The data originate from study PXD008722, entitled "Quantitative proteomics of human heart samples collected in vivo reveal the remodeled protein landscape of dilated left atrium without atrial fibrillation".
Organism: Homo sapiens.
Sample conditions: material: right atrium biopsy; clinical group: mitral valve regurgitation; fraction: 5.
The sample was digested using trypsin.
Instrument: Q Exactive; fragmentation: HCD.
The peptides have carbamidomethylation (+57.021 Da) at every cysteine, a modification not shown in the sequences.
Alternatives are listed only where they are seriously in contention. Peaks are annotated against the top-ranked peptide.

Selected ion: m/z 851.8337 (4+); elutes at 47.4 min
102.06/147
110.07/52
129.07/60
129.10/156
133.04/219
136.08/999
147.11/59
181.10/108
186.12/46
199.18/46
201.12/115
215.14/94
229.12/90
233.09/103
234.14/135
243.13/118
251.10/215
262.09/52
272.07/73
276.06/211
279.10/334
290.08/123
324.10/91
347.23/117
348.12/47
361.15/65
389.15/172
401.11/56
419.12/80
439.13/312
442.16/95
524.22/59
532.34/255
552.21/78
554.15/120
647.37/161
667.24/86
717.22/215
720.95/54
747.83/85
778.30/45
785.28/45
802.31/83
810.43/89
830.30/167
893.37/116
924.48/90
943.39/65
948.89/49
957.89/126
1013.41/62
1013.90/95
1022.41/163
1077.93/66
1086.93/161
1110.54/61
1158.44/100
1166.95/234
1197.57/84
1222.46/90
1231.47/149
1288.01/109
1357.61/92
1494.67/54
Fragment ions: 147.11 is y1, 234.14 is y2, 347.23 is y3, 532.34 is y5, 647.37 is y6, 810.43 is y7, 924.48 is y8, 1110.54 is y10, 1197.57 is y11, 1357.61 is y12, 1494.67 is y13, 747.83 is y13++, 893.37 is y15++, 957.89 is y16++, 1022.41 is y17++, 1086.93 is y18++, 1166.95 is y19++, 778.30 is y19+++, 1231.47 is y20++, 1288.01 is y21++, 279.10 is b2, 442.16 is b3, 717.22 is b5, 830.30 is b6, 943.39 is b7, 129.10 is y1-H2O, 948.89 is y16-H2O++, 1013.41 is y17-H2O++, 1013.90 is y17-NH3++, 1077.93 is y18-H2O++, 1158.44 is y19-NH3++, 1222.46 is y20-H2O++, 251.10 is a2, 802.31 is a6, 186.12 is internal GK, 201.12 is internal IS, 215.14 is internal LE-CO, 229.12 is internal DI, 243.13 is internal LE, 262.09 is internal EC-CO, 272.07 is internal EC-H2O, 276.06 is internal CD, 290.08 is internal EC, 324.10 is internal YC, 389.15 is internal CDI, 401.11 is internal ECE-H2O, 419.12 is internal ECE, 439.13 is internal DYC, 552.21 is internal YCDI, 554.15 is internal DYCD, 102.06 is immonium E, 110.07 is immonium H, 133.04 is immonium C(cam), 136.08 is immonium Y
Leading candidate: YDYCDILECEEECMHCSGENYDGKISK
Conf.: firm
Modifications: only the fixed ones
Elemental formula: C139H206N36O54S5
Calculated monoisotopic mass: 3403.3084 Da
Share of listed intensity explained: 92%
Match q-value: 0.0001
Protein match: Plasminogen (PLG, P00747)
Protein's organism: Homo sapiens
Measured neutral mass: 3403.306 Da
Stretches of unproven order: Y1-D2, C4-D5, C13-M14, G18-E19, G23-K24